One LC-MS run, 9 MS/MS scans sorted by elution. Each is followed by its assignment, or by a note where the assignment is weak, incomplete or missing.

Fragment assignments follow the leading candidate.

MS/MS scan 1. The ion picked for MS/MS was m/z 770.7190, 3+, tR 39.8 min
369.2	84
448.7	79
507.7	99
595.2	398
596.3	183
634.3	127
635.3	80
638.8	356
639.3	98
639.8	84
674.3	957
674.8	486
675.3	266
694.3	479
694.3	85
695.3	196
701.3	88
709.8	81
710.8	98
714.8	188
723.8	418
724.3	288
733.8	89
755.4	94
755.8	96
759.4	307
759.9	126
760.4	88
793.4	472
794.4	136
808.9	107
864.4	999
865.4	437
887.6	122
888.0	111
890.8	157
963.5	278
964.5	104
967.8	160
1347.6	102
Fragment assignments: 595.2 y5+ | 694.3 y6+ | 793.4 y7+ | 864.4 y8+ | 963.5 y9+ | 755.4 y14++ | 369.2 b4+ | 634.3 b6+ | 507.7 b10++ | 638.8 b12++ | 1347.6 b13+ | 674.3 b13++ | 723.8 b14++ | 759.4 b15++ | 808.9 b16++ | 714.8 b14-H2O++ or y20+++ | 596.3 y5+ 13C | 794.4 y7+ 13C | 865.4 y8+ 13C | 964.5 y9+ 13C
Sequences that fit:
#1 PATVQHPAPDFDAVAVVN[Deamidated]GEFK (prob. 85%)
#2 none of these (prob. 15%)

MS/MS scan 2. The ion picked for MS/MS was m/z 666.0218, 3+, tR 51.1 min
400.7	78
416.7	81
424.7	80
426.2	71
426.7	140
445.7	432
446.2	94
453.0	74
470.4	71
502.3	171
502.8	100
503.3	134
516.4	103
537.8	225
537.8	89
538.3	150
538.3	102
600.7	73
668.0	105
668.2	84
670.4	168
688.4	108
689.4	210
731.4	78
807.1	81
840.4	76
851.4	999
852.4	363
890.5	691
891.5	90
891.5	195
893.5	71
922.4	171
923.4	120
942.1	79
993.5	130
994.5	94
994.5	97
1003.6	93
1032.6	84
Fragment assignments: 851.4 y6+ | 426.2 y6++ | 922.4 y7+ | 993.5 y8+ | 446.2 b4+ | 890.5 b8+ | 445.7 b8++ | 1003.6 b9+ | 502.3 b9++ | 537.8 b10++ | 840.4 y14-H2O++ | 852.4 y6+ 13C | 891.5 b8+ 13C | 923.4 y7+ 13C | 994.5 y8+ 13C
Sequences that fit:
#1 KLGFILM[Oxidation]AIAAPTEYWR (prob. 75%)
#2 none of these (prob. 25%)

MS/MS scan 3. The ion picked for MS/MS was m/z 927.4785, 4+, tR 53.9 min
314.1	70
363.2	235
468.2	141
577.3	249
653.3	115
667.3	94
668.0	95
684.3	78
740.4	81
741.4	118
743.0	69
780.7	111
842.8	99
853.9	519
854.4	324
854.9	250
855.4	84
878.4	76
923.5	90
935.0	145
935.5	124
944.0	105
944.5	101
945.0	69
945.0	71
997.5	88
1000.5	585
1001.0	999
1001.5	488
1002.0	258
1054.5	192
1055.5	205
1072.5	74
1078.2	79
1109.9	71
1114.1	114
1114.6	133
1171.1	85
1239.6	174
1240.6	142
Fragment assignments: 363.2 y3+ | 577.3 y5+ | 740.4 y6+ | 997.5 y8+ | 1054.5 y9+ | 1239.6 y11+ | 684.3 y12++ | 741.4 y13++ | 853.9 y15++ | 1114.6 b10+ | 944.0 b18++ | 1001.0 b19++ | 667.3 b19+++ | 1114.1 b21++ | 743.0 b21+++ | 780.7 b22+++ | 878.4 b17-H2O++ | 935.0 b18-H2O++ | 1240.6 y11+ 13C
Sequences that fit:
#1 SSEVFHSRLAM[Oxidation]LGVVGSLIPELQGQGAWYTLSEK selected as M+1 (prob. 80%)
#2 none of these (prob. 20%)

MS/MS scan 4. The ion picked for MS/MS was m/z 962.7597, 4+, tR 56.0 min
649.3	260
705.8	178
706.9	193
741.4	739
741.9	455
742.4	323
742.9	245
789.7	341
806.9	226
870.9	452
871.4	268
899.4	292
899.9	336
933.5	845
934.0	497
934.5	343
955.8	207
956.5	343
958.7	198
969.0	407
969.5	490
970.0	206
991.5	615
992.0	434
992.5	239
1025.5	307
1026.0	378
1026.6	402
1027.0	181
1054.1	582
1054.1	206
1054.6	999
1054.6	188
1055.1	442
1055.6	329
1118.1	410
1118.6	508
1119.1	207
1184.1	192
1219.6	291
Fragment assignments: 969.5 y18++ | 1026.0 y19++ | 1054.6 y20++ | 1118.6 y21++ | 649.3 b12++ | 705.8 b13++ | 741.4 b14++ | 806.9 b15++ | 870.9 b16++ | 899.4 b17++ | 991.5 b19++ | 956.5 b18++ or y27+++
Sequences that fit:
#1 AALEHPDFVIGFIAMQGLAPAHPNLM[Oxidation]YITPGVQLAK selected as M+1 (prob. 45%)
#2 AALEHPDFVIGFIAMQGLAPAHPN[Deamidated]LM[Oxidation]YITPGVQLAK (prob. 25%)
#3 AALEHPDFVIGFIAMQ[Deamidated]GLAPAHPNLM[Oxidation]YITPGVQLAK (prob. 10%)
#4 AALEHPDFVIGFIAMQGLAPAHPNLM[Oxidation]YITPGVQ[Deamidated]LAK (prob. 5%)
#5 none of these (prob. 15%)
Deamidation and a 13C precursor both add about 1 Da.

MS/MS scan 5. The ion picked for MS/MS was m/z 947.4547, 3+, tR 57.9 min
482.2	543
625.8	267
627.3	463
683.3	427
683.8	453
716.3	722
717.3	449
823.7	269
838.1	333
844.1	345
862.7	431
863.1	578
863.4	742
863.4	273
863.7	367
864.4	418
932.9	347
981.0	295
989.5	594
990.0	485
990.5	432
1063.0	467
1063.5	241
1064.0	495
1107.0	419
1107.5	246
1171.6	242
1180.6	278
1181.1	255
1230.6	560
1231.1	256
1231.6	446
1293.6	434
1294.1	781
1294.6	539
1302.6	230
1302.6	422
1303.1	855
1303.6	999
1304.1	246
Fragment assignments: 482.2 y5+ | 716.3 y7+ | 863.4 y8+ | 625.8 b12++ | 683.8 b13++ | 932.9 b18++ | 989.5 b19++ | 1063.0 b20++ | 1180.6 b22++ | 1230.6 b23++ | 1302.6 b25++ | 981.0 b19-NH3++ or b19-H2O++
Sequences that fit:
#1 AGPVENLTFHLADPSSNNIFSFTSGFA (prob. 90%)

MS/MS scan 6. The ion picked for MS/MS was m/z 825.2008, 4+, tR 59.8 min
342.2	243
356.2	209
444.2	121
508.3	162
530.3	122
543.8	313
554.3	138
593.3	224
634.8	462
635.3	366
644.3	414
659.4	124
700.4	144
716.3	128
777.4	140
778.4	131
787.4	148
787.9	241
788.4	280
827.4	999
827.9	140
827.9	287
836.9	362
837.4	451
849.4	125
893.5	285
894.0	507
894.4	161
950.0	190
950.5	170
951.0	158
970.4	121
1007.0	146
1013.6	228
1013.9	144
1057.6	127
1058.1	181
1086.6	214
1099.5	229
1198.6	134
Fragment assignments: 827.4 y16++ | 634.8 b12++ | 787.4 b15++ | 894.0 b18++ | 837.4 b25+++ | 849.4 b17-H2O++ | 950.5 b19++ or b9-NH3+
Sequences that fit:
#1 DVIRPADAEETAAAYAAALLRADGPTVLSLTR (prob. 35%)
#2 none of these (prob. 65%)

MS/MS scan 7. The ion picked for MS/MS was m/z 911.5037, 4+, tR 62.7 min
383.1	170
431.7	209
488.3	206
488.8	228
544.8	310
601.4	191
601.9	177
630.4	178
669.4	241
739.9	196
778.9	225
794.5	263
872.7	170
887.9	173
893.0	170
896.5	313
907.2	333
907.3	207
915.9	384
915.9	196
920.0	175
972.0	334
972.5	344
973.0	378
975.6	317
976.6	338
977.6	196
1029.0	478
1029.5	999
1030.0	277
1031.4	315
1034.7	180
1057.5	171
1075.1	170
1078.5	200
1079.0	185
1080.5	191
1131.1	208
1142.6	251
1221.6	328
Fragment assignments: 915.9 y18++ | 973.0 y19++ | 1029.5 y20++ | 1078.5 y21++ | 1142.6 y22++ | 1221.6 y24++ | 1075.1 y31+++ | 431.7 b8++ | 975.6 b9+ | 488.8 b9++ | 544.8 b10++ | 601.4 b11++ | 630.4 b12++ | 794.5 b15++ | 1080.5 b21++
Sequences that fit:
#1 LVHAQSILLILGTQVLLM[Oxidation]GAAEAYRTGN[Deamidated]GLGNFGK (prob. 70%)
#2 LVHAQSILLILGTQVLLM[Oxidation]GAAEAYRTGNGLGN[Deamidated]FGK (prob. 15%)
#3 none of these (prob. 15%)
Same sequence; the site is what is uncertain.

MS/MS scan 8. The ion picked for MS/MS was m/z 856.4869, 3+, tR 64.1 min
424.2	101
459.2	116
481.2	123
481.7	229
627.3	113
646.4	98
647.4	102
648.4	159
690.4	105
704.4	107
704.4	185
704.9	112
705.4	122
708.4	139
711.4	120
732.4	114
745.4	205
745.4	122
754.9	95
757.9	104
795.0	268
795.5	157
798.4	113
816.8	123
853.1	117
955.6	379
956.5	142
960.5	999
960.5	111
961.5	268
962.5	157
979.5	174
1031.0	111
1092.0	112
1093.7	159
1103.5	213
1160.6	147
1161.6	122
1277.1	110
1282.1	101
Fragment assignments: no assignments
Sequences that fit: no reliable match

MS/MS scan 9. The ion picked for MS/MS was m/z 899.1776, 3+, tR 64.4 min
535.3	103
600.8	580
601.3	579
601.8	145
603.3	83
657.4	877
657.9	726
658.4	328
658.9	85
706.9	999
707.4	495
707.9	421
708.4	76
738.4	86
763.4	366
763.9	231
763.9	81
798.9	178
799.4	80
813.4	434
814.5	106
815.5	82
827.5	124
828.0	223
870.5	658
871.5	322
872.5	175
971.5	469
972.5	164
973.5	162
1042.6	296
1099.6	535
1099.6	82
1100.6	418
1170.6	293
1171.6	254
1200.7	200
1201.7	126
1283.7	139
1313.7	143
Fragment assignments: 603.3 y4+ | 813.4 y6+ | 870.5 y7+ | 971.5 y8+ | 1042.6 y9+ | 1099.6 y10+ | 1170.6 y11+ | 1283.7 y12+ | 738.4 b7+ | 1200.7 b11+ | 1313.7 b12+ | 657.4 b12++ | 706.9 b13++ | 763.4 b14++ | 798.9 b15++ | 828.0 b16++ | 814.5 y6+ 13C | 871.5 y7+ 13C | 972.5 y8+ 13C | 1171.6 y11+ 13C | 1201.7 b11+ 13C
Sequences that fit:
#1 TPDPITLTTFLLVLAGATGPIELWR (prob. 90%)

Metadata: Sample origin: Euglena gracilis. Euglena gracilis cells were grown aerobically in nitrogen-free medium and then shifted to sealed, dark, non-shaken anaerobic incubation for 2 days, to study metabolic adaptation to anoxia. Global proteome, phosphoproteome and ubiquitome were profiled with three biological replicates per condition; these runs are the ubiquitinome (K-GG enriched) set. Sample details: strain: NIES-48; material: cells; treatment: aerobic; medium: nitrogen-free modified Cramer-Myers medium pH 3.5; extract: K-epsilon-GG ubiquitin remnant peptide enrichment; method: timsTOF HT, 60 min gradient, DDA. Proteins were digested with trypsin. Expect fragment mass errors of up to 0.5 m/z.